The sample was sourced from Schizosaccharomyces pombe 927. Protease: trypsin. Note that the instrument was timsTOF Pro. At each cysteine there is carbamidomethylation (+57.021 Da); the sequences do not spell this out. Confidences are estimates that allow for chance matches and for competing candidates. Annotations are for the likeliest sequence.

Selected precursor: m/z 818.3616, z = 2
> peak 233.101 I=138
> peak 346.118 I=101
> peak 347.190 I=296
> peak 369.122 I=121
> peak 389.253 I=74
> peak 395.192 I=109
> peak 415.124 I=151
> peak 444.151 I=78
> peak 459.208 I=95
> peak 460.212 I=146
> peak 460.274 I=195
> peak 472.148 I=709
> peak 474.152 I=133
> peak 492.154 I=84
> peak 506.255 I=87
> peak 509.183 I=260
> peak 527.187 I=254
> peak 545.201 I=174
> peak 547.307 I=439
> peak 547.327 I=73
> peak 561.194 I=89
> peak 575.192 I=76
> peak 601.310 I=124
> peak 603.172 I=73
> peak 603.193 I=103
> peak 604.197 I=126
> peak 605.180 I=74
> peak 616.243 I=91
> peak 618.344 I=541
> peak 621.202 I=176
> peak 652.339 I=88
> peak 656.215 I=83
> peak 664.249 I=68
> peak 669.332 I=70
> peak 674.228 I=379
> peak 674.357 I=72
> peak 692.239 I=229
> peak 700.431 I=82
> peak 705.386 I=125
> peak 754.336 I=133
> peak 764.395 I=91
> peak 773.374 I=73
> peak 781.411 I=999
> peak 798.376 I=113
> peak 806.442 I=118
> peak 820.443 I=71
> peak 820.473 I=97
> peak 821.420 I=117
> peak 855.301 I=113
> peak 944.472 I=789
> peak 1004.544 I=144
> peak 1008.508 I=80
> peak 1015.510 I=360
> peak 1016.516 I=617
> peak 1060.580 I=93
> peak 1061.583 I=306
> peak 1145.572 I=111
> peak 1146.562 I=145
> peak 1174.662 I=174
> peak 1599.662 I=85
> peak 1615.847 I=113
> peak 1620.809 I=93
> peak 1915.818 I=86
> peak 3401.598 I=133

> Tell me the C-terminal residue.
Lysine (K)

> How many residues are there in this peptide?
It has 15 residues.

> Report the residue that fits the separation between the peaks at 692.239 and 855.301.
Gap: 163.062 | Match: tyrosine (Y) | Residue mass: 163.063

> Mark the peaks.
y3 = 347.190, y4 = 460.274, y5 = 547.307, y6 = 618.344, y7 = 781.411, y8 = 944.472, y9 = 1015.510, y10 = 1146.562, b6 = 621.202, b7 = 692.239, b8 = 855.301, b4-H2O = 415.124, b5-H2O = 472.148, b6-H2O = 603.193, b7-H2O = 674.228

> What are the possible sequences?
EMGDGMAYYASLAEK [confident]

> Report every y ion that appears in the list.
y3, y4, y5, y6, y7, y8, y9 and y10.

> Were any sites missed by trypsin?
None.

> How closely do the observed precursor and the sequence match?
The error is +7.9 ppm, given a calculated m/z of 818.3551.

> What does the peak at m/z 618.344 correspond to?
m/z 618.344 is due to y6, that is, the last 6 residues (ASLAEK), charge 1+.